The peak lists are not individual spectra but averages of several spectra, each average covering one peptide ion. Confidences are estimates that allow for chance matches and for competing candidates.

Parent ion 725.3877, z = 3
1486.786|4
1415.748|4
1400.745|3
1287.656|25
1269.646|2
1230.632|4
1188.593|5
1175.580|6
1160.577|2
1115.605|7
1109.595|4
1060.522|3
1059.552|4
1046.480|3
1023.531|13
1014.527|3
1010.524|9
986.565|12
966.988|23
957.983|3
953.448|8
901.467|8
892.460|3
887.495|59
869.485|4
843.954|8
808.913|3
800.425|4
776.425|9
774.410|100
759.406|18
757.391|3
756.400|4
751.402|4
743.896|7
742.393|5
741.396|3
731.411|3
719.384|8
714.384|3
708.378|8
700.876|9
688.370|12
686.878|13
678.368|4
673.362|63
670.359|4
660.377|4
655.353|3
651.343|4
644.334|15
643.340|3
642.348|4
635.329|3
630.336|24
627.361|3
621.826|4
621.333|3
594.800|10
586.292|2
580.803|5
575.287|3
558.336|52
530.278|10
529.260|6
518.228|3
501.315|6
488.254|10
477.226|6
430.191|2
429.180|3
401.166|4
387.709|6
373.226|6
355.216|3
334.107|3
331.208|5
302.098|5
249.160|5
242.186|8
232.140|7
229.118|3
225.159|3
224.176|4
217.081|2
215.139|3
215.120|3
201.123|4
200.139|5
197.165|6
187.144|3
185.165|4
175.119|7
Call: KLMDSIAKGDEVLTN[Deamidated]GGLVGR 99%
Chemical formula: C92H160N26O32S; Bond coverage: 19 of 20; Protein: Sec translocon accessory complex subunit YajC (yajC, P0ADZ7); Position in protein: 51-71; Taxon: Escherichia coli; Residues whose order the peaks leave open: G17-L18
Fragment annotation:
ion	m/z
y1	175.119
internal LT-CO	187.144
internal AK	200.139
internal SI	201.123
internal LT	215.139
internal TN[Deamidated]	217.081
b2-H2O	224.176
b2-NH3	225.159
internal EV	229.118
y2	232.140
b2	242.186
internal GDE	302.098
y3	331.208
internal MDS	334.107
b3-H2O	355.216
b3	373.226
y8^2+	387.709
internal GDEV	401.166
internal KGDE	430.191
b4	488.254
y5	501.315
b10^2+	530.278
y6	558.336
b5	575.287
b11-NH3^2+	586.292
b11^2+	594.800
b12-H2O^2+	635.329
b12^2+	644.334
a6	660.377
b6-H2O	670.359
y7	673.362
b6	688.370
b13^2+	700.876
y14^2+	708.378
prec-H2O^3+	719.384
a7	731.411
b7-H2O	741.396
y15^2+	743.896
b14^2+	751.402
y8-H2O	756.400
y8-H2O isotope	757.391
b7	759.406
y8	774.410
b15^2+	808.913
y17^2+	843.954
b8-H2O	869.485
b8	887.495
y18-H2O^2+	892.460
y18^2+	901.467
y19-H2O^2+	957.983
y19^2+	966.988
y10	986.565
y20-H2O^2+	1014.527
y20^2+	1023.531
b10	1059.552
y11	1115.605
b11	1188.593
y12	1230.632
b12-H2O	1269.646
b12	1287.656
b13	1400.745
y14	1415.748
y15	1486.786

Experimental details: The sample was prepared from Escherichia coli. Frag. method: HCD.